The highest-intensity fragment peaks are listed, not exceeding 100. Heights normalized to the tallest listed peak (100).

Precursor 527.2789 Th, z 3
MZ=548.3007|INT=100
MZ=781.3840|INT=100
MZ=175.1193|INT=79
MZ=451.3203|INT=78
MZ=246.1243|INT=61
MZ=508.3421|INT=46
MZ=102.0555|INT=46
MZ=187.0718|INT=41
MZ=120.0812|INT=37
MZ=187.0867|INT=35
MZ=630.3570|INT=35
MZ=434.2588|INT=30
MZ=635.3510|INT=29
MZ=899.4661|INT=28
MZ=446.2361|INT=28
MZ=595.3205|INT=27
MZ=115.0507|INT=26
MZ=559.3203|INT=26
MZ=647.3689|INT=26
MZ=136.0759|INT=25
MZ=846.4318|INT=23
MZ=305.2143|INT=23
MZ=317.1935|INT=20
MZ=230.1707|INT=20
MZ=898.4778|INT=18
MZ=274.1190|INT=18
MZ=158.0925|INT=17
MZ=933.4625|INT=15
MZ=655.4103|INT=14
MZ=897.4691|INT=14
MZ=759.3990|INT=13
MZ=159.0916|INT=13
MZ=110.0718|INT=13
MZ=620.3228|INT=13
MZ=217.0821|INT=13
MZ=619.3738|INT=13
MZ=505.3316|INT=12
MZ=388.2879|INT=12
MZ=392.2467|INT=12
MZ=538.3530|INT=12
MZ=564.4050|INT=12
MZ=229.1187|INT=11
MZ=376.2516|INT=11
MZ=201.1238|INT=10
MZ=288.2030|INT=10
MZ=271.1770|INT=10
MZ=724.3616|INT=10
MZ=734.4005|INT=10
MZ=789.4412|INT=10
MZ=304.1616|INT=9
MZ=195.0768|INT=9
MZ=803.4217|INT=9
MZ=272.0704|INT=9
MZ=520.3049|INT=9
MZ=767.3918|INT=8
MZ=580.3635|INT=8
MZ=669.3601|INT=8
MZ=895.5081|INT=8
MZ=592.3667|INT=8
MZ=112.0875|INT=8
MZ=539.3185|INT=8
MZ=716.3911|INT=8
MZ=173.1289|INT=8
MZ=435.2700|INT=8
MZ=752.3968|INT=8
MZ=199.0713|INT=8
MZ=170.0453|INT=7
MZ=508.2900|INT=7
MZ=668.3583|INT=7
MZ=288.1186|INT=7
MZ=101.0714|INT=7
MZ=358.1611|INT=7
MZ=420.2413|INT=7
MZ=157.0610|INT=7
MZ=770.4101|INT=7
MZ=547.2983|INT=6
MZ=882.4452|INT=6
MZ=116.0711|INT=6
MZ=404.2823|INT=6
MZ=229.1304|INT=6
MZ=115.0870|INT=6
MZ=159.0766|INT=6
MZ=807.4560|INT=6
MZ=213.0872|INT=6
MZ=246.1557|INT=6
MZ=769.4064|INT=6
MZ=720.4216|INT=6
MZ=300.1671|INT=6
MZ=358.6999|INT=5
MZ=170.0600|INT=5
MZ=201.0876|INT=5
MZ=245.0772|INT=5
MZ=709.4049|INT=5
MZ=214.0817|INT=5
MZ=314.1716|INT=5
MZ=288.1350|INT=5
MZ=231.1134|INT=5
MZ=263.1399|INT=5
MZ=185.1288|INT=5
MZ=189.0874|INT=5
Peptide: [TMTpro]-ENVSSEALEAAR (prob. 99%)
Mods: a TMTpro tag on the N-terminus | Formula: C59[13C]7H111N17[15N]2O25 | Calculated mass: 1578.8174 Da | Mass error: -1.6 ppm | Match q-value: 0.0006 | Observed mass: 1578.815 Da
Assignments: immonium E = 102.0555 | immonium R-NH3 = 112.0875 | y1-NH3 = 158.0925 | y1 = 175.1193 | y2-NH3 = 229.1304 | y2 = 246.1557 | internal SEA = 288.1186 | y3-NH3 = 300.1671 | intact tag = 305.2143 | internal EAL = 314.1716 | y3 = 317.1935 | b1 = 434.2588 | y4 = 446.2361 | a2 = 520.3049 | b2 = 548.3007 | y5 = 559.3203 | a3 = 619.3738 | y6 = 630.3570 | b3 = 647.3689 | b4-H2O = 716.3911 | b4 = 734.4005 | y7 = 759.3990 | b5-H2O = 803.4217 | y8 = 846.4318 | y9 = 933.4625

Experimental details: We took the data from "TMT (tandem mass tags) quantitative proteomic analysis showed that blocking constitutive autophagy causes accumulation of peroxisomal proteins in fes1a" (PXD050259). The sample was obtained from Arabidopsis thaliana. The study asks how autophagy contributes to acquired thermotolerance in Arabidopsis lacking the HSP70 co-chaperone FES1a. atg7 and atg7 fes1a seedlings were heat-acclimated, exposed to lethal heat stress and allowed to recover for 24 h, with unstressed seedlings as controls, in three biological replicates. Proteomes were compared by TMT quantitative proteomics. Protein cleavage by trypsin. Instrument: Q Exactive HF (fragmentation by HCD).